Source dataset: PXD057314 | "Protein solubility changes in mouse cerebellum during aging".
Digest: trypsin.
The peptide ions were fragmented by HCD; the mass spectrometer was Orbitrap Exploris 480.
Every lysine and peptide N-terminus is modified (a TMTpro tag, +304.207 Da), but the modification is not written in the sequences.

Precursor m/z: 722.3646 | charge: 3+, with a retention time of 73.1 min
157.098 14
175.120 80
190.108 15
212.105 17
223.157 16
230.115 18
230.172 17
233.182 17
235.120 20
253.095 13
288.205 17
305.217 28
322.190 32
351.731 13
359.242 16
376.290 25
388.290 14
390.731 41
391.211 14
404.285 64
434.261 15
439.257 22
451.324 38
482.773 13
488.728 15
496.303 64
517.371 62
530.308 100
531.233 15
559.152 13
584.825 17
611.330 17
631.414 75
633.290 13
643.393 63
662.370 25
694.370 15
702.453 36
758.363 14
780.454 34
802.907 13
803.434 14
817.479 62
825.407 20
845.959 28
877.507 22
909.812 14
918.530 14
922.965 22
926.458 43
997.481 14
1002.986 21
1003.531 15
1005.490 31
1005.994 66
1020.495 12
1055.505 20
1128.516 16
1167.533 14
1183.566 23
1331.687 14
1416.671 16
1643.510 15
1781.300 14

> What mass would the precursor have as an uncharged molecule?
2164.072 Da, the result of (m/z minus 1.00728) times 3.

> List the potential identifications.
VLNADTQETMM(+15.99)DHALR (fairly high, 85%); alternatively VLNADTQETM(+15.99)MDHALR (very low, 10%)
The doubt is over which residue is modified.

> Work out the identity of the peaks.
  175.120 y1
  631.414 b3
  496.303 y4
  404.285 b1
  517.371 b2
  817.479 b5
  926.458 y8-CH4SO
  702.453 b4
  322.190 int. HAL
  305.217 whole tag
  376.290 a1
  1183.566 y10-CH4SO
  1055.505 y9-CH4SO
  825.407 y7-CH4SO
  288.205 y2
  611.330 y5
  359.242 y3
  694.370 y6-CH4SO
  758.363 y6
  918.530 b6

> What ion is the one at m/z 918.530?
Identity of m/z 918.530: b6 - the first 6 residues (VLNADT), charge 1+.

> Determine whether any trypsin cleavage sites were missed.
Zero missed sites.

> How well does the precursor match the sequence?
The computed m/z is 722.3599; the error is therefore +6.6 ppm.

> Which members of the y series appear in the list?
y1, y2, y3, y4, y5 and y6.